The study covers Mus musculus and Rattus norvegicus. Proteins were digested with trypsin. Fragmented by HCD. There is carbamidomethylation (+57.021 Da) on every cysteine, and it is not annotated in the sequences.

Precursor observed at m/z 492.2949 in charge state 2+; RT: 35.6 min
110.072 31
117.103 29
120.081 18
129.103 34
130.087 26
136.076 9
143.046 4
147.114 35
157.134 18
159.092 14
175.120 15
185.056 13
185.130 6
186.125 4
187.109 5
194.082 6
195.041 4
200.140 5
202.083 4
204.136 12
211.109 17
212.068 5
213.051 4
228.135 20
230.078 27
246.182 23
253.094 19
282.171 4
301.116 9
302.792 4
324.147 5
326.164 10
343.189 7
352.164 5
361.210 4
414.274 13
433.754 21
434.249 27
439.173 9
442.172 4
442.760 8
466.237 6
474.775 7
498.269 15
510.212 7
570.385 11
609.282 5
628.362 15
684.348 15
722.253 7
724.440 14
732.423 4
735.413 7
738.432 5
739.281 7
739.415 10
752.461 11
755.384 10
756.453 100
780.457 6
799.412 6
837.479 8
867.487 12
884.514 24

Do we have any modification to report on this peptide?
No, none.

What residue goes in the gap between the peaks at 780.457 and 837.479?
Gap 57.022: glycine (G), residue mass 57.021.

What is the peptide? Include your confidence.
VQWRPLGK
Confidence in the match: 0.99

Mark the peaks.
m/z 129.103: y_1-H2O
m/z 130.087: y_1-NH3
m/z 147.114: y_1
m/z 159.092: imm(W)
m/z 186.125: y_2-H2O
m/z 187.109: y_2-NH3
m/z 200.140: a_2
m/z 204.136: y_2
m/z 211.109: b_2-NH3
m/z 228.135: b_2
m/z 343.189: int(WR)
m/z 414.274: y_4
m/z 434.249: y_7-NH3++
m/z 442.760: y_7++
m/z 752.461: a_6
m/z 756.453: y_6
m/z 780.457: b_6
m/z 837.479: b_7
m/z 867.487: y_7-NH3
m/z 884.514: y_7

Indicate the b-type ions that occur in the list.
b2, b6 and b7.